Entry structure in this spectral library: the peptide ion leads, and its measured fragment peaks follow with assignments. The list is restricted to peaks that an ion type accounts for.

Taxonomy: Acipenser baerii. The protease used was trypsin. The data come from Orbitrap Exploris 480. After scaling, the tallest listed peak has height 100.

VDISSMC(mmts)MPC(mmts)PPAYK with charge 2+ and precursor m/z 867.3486
104.0524 ... 6 "M immonium"
136.0754 ... 4 "Y immonium"
147.1133 ... 4 "y1"
173.1283 ... 4 "internal IS-CO"
187.1078 ... 8 "a2"
201.1234 ... 14 "internal IS"
215.1021 ... 15 "b2"
229.1186 ... 5 "internal DI"
247.0568 ... 6 "internal PC(mmts)"
266.1504 ... 8 "internal PPA"
298.1389 ... 4 "internal DIS-H2O"
310.1772 ... 4 "y2"
316.1488 ... 4 "internal DIS"
328.1868 ... 6 "b3"
381.2121 ... 8 "y3"
415.2209 ... 6 "b4"
429.2142 ... 4 "internal PPAY"
478.2668 ... 10 "y4"
575.3186 ... 100 "y5"
724.3141 ... 10 "y6"
821.3674 ... 66 "y7"
952.4022 ... 16 "y8"
1101.4117 ... 27 "y9"
1232.4324 ... 15 "y10"
1319.4777 ... 16 "y11"
1406.5112 ... 19 "y12"
How sure: 99%

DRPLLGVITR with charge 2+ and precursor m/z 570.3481
175.1186 ... 29 "y1"
255.1089 ... 27 "b2-NH3"
259.1401 ... 6 "y2-NH3"
272.1352 ... 16 "b2"
545.3422 ... 10 "y5"
561.3388 ... 6 "prec-H2O(2+)"
561.8403 ... 8 "prec-NH3(2+)"
652.3844 ... 6 "b6"
658.4260 ... 12 "y6"
751.4470 ... 11 "b7"
771.5045 ... 5 "y7"
864.5333 ... 6 "b8"
868.5611 ... 73 "y8"
1007.6360 ... 10 "y9-NH3"
1024.6625 ... 100 "y9"
How sure: 99%

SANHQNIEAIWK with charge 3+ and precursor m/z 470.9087
110.0708 ... 17 "H immonium"
131.0812 ... 77 "a2"
147.1125 ... 30 "y1"
173.0918 ... 4 "internal EA-CO"
183.0770 ... 3 "internal EA-H2O"
201.0867 ... 14 "internal EA"
215.1405 ... 4 "internal IE-CO"
243.1343 ... 5 "internal IE"
252.1090 ... 23 "internal NH"
259.1601 ... 13 "y4(2+)"
266.1247 ... 3 "internal HQ"
314.1725 ... 19 "internal IEA"
316.1652 ... 16 "y2-NH3"
318.1303 ... 7 "b6-NH3(2+)"
326.6446 ... 9 "b6(2+)"
333.1917 ... 100 "y2"
380.1673 ... 15 "internal NHQ"
382.1832 ... 11 "a4"
410.1782 ... 12 "b4"
446.2783 ... 19 "y3"
494.2088 ... 13 "internal NHQN"
517.3122 ... 52 "y4"
538.2368 ... 33 "b5"
624.2878 ... 14 "b11-NH3(2+)"
628.3450 ... 24 "y5-H2O"
635.2532 ... 28 "b6-NH3"
646.3547 ... 63 "y5"
652.2797 ... 97 "b6"
737.3693 ... 32 "a7"
759.4382 ... 6 "y6"
765.3676 ... 13 "b7"
1252.6418 ... 6 "y10"
How sure: 99%

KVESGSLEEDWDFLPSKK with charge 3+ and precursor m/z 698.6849
102.0547 ... 37 "E immonium"
120.0811 ... 100 "F immonium"
159.0910 ... 87 "W immonium"
258.1466 ... 14 "internal GSL"
286.1398 ... 19 "b6-NH3(2+)"
572.3811 ... 22 "y5"
588.3026 ... 23 "b6"
701.3854 ... 30 "b7"
830.4363 ... 34 "b8"
834.4803 ... 51 "y7"
860.4280 ... 33 "y15-H2O(2+)"
1020.5649 ... 27 "y8"
1074.5029 ... 56 "b10"
1135.5890 ... 23 "y9"
1264.6226 ... 18 "y10"
1375.6467 ... 13 "y11-H2O"
How sure: 99%

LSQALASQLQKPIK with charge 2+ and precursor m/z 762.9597
101.0714 ... 46 "Q immonium"
130.0875 ... 7 "y1-NH3"
147.1118 ... 19 "y1"
157.1343 ... 4 "internal AL-CO"
173.1290 ... 7 "a2"
185.1285 ... 6 "internal AL"
201.1259 ... 6 "b2"
211.1446 ... 5 "internal PI"
216.0974 ... 13 "internal SQ"
257.1619 ... 5 "internal QK"
260.1971 ... 4 "y2"
287.1347 ... 29 "internal SQA"
311.1712 ... 14 "b3-H2O"
313.1874 ... 5 "internal QAL"
329.1823 ... 13 "b3"
339.2388 ... 4 "y3-H2O"
357.2503 ... 38 "y3"
372.2256 ... 9 "a4"
382.2057 ... 10 "b4-H2O"
400.2190 ... 30 "b4"
485.3478 ... 21 "y4"
495.2911 ... 5 "b5-H2O"
513.3041 ... 9 "b5"
584.3412 ... 6 "b6"
613.3984 ... 10 "y5"
726.4890 ... 14 "y6"
854.5469 ... 11 "y7"
941.5797 ... 64 "y8"
1012.6152 ... 100 "y9"
1125.7024 ... 62 "y10"
1196.7380 ... 50 "y11"
1307.7803 ... 30 "y12-NH3"
1394.8108 ... 7 "y13-NH3"
How sure: 99%